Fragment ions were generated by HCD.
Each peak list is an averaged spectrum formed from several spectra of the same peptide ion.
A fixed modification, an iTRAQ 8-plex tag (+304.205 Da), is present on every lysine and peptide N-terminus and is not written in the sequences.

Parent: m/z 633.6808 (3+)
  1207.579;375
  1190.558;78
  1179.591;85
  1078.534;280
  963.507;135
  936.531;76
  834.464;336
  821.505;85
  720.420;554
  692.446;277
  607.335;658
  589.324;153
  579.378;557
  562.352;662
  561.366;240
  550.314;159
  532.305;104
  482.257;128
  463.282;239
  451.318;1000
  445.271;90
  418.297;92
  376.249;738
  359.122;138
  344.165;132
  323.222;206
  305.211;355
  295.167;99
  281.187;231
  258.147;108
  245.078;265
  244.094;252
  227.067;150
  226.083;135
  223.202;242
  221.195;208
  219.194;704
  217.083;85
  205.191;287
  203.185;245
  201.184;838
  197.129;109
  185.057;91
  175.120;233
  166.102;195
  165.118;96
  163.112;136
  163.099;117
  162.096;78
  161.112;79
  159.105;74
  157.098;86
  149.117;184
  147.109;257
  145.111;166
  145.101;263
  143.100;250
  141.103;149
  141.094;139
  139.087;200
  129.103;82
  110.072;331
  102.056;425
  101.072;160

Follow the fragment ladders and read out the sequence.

Given a precursor m/z of 633.6808 and a charge of 3+, the neutral mass equals 1898.021 Da.

y ladder as read from the C-terminus, with water plus a proton (19.018) as the base:
y1 451.318: +432.300 = K(+304.21)
y2 579.378: +128.060 = Q
y4 821.505: +242.127 = a gap (could be E + L/I, in either order)
y5 936.531: +115.026 = D
Delta (MH+ - last y): 962.50 = an unresolved gap

The b-ion series, read from the N-terminus, with a start of 1.007 (one proton):
b1 376.249: +375.242 = A with the terminal +304.21
b2 463.282: +87.033 = S
b3 550.314: +87.032 = S
b4 607.335: +57.021 = G
b5 720.420: +113.085 = L/I
b6 834.464: +114.044 = N
b7 963.507: +129.043 = E
b8 1078.534: +115.027 = D
b9 1207.579: +129.045 = E
Spacing between the final b ion and MH+ minus water: 673.44 = an unresolved gap

b 1207.579 plus y 579.378 differs from the neutral mass plus two protons by 113.08 = L/I

Match = ASSGLNEDEIQK, mass (calc.) = 1898.021 Da. The mass differences alone cannot distinguish L from I.

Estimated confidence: almost certain
What each peak is: y1 at 451.318, b1 at 376.249, y2-17 at 562.352, b4 at 607.335, y2 at 579.378, b5 at 720.420, imm(E) at 102.056, b9 at 1207.579, whole tag at 305.211, b6 at 834.464, b8 at 1078.534, internal ED at 245.078, internal NE at 244.094, y2-18 at 561.366, b2 at 463.282, imm(Q) at 101.072, b3 at 550.314, b4-18 at 589.324, internal ED-18 at 227.067, internal NED at 359.122, internal NE-18 at 226.083, b7 at 963.507, internal SGL at 258.147, b3-18 at 532.305, b2-18 at 445.271, a9 at 1179.591, internal ED-28 at 217.083, y4 at 821.505, b9-17 at 1190.558, y5 at 936.531